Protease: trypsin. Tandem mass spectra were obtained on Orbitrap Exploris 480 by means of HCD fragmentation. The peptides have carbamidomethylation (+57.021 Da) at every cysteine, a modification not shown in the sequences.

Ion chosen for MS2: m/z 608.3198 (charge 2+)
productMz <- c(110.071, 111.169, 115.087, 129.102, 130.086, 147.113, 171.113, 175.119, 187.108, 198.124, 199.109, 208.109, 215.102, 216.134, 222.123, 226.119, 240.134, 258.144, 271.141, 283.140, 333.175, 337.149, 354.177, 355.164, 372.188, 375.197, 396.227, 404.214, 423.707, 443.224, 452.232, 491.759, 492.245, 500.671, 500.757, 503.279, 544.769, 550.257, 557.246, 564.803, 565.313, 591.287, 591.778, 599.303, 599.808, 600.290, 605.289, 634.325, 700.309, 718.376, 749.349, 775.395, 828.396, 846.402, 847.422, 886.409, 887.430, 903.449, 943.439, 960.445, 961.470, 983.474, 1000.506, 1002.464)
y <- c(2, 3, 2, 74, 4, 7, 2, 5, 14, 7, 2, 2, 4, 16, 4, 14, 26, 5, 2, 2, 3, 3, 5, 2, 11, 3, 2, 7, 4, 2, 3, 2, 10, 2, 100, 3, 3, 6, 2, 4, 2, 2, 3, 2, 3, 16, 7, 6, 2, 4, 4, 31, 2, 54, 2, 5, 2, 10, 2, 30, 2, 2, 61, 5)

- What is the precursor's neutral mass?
  Subtract 1.00728 from the m/z and multiply the result by 2: 1214.625 Da.

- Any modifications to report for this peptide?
  None to report.

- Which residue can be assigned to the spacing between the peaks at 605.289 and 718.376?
  Gap: 113.087 | Match: leucine or isoleucine (L/I) | Residue mass: 113.084

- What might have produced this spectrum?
  SKPQGLTEAER, 0.99

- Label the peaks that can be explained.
  internal GL: 171.113
y1: 175.119
b2-H2O: 198.124
b2-NH3: 199.109
b2: 216.134
internal PQ: 226.119
internal PQG: 283.140
y3: 375.197
internal PQGL: 396.227
y8-H2O 2+: 443.224
y8 2+: 452.232
y9-NH3 2+: 492.245
y9 2+: 500.757
y10 2+: 564.803
parent-NH3 2+: 599.808
y5: 605.289
y6: 718.376
y7: 775.395
y8: 903.449
y9-NH3: 983.474
y9: 1000.506
Probable second peptide in the scan: EKNPDMVAGEK (2+), giving y1 147.113, b2 258.144, y3 333.175, b3 372.188, y4 404.214, y5 503.279, y6 634.325, y7 749.349, y8 846.402, y9 960.445